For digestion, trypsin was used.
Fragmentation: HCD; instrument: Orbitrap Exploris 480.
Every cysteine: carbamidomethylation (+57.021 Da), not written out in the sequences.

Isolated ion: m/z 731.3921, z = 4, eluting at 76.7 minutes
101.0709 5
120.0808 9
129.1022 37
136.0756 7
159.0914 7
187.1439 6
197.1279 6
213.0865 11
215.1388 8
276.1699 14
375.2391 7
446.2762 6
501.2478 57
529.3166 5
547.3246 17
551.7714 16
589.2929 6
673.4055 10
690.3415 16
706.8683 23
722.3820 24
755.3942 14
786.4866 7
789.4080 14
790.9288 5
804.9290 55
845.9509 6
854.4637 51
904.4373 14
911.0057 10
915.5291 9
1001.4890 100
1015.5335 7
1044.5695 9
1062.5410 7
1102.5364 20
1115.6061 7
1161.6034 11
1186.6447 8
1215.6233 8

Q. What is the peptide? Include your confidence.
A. FKVATPANWKPGDPVVITPDVTNEQAK, probability 99%

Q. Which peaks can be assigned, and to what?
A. {"1001.4890": "y9", "501.2478": "y9^2+", "804.9290": "b15^2+", "854.4637": "b16^2+", "129.1022": "y1-18", "706.8683": "b13^2+", "1102.5364": "y10", "547.3246": "b5", "690.3415": "y6", "551.7714": "y10^2+", "789.4080": "y7", "904.4373": "y8", "755.3942": "b14^2+", "276.1699": "b2", "213.0865": "internal DP", "911.0057": "b17^2+", "120.0808": "imm. F", "215.1388": "internal IT", "1215.6233": "y11", "375.2391": "b3", "159.0914": "imm. W", "1015.5335": "b9", "845.9509": "b16-17^2+", "589.2929": "y5", "197.1279": "internal PV", "446.2762": "b4", "187.1439": "internal IT-28", "529.3166": "b5-18", "101.0709": "imm. Q"}

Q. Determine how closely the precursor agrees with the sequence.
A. With a calculated m/z of 731.3895, the error comes to +3.6 ppm.

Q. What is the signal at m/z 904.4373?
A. It is y8 at m/z 904.4373: the last 8 residues (DVTNEQAK), charge 1+.

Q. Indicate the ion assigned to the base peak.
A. m/z 1001.4890, ion y9, the last 9 residues (PDVTNEQAK), charge 1+.